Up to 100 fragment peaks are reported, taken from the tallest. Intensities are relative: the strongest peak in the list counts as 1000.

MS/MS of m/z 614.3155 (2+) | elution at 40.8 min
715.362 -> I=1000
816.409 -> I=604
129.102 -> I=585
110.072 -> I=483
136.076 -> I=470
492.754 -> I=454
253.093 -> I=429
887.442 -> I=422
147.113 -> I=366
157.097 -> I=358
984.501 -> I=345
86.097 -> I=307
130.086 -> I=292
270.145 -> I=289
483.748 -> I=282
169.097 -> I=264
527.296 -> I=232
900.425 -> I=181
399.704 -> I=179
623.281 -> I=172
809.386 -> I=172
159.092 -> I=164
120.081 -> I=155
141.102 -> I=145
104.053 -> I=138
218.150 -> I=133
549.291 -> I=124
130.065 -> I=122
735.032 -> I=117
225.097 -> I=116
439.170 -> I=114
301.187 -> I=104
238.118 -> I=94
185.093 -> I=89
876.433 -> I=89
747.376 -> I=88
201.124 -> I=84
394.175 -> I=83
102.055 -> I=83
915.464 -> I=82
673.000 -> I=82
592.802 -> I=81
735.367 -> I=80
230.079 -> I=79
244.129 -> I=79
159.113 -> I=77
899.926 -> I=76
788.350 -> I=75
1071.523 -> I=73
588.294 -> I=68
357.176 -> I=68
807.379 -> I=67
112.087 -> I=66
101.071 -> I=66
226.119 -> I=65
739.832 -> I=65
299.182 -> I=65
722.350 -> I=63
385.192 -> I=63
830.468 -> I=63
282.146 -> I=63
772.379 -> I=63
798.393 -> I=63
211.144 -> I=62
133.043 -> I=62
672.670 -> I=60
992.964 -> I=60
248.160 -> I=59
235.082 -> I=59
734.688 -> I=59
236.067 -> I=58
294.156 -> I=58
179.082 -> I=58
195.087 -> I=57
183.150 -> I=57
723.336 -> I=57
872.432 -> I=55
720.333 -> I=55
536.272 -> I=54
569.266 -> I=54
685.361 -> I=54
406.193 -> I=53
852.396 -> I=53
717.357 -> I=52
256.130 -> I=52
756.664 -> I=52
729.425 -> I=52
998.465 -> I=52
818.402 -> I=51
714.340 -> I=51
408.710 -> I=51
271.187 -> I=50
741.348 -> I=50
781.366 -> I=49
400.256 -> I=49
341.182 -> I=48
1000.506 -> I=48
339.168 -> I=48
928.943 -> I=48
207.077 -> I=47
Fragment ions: 147.11 (y1+) | 301.19 (y3+) | 715.36 (y7+) | 816.41 (y8+) | 408.71 (y8++) | 887.44 (y9+) | 984.50 (y10+) | 492.75 (y10++) | 1071.52 (y11+) | 536.27 (y11++) | 157.10 (b1+) | 244.13 (b2+) | 341.18 (b3+) | 798.39 (b8+) | 130.09 (y1-NH3+) | 399.70 (y8-H2O++) | 483.75 (y10-H2O++) | 226.12 (b2-H2O+) | 129.10 (a1+) | 141.10 (internal PA-CO) | 169.10 (internal PA) | 185.09 (internal SP) | 238.12 (internal SPA-H2O) | 256.13 (internal SPA) | 270.15 (internal PAT) | 357.18 (internal SPAT) | 86.10 (immonium L/I) | 102.06 (immonium E)
ID: (+43.01)-LSPATPTSEGPK - 99%
Mods: carbamylation on the N-terminus
Chemical formula: C52H86N14O20
Monoisotopic mass: 1226.6143 Da
Taxon: Homo sapiens
Measured neutral mass: 1226.616 Da
Order not fixed by the main ion series: P6-S8, G10-P11

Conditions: Organism of origin: Homo sapiens. Conditions of this sample: strain: U2OS; treatment: hydroxyurea; time: 24 h; extract: His10-SUMO-2 conjugate purification (denaturing). Digested with trypsin. The method of fragmentation was HCD.